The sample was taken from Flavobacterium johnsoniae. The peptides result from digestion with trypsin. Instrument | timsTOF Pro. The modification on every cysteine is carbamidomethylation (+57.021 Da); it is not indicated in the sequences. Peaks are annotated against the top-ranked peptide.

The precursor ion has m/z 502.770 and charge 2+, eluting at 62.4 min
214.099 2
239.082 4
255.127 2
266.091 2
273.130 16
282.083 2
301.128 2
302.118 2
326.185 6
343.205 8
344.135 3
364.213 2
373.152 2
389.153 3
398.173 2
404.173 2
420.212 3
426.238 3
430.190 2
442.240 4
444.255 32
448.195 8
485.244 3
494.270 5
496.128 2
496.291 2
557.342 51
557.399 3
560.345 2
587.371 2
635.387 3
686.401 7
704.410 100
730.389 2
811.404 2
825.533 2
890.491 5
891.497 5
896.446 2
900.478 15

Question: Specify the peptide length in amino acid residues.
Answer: Its length is 8 residues.

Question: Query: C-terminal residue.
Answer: Arginine, written R.

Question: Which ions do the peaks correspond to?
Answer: 343.21 is y3 +PAR | 444.26 is y4 +T | 557.34 is y5 +L | 704.41 is y6 +F | 890.49 is y7 +W | 301.13 is b2 +NW | 448.20 is b3 +F | 326.19 is y3-NH3 | 426.24 is y4-H2O | 686.40 is y6-H2O | 430.19 is b3-H2O | 273.13 is a2 | 891.50 is y7 M+1

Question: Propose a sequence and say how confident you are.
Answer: NWFLTPAR
Reliability: almost certain, 99%
Also possible: none in contention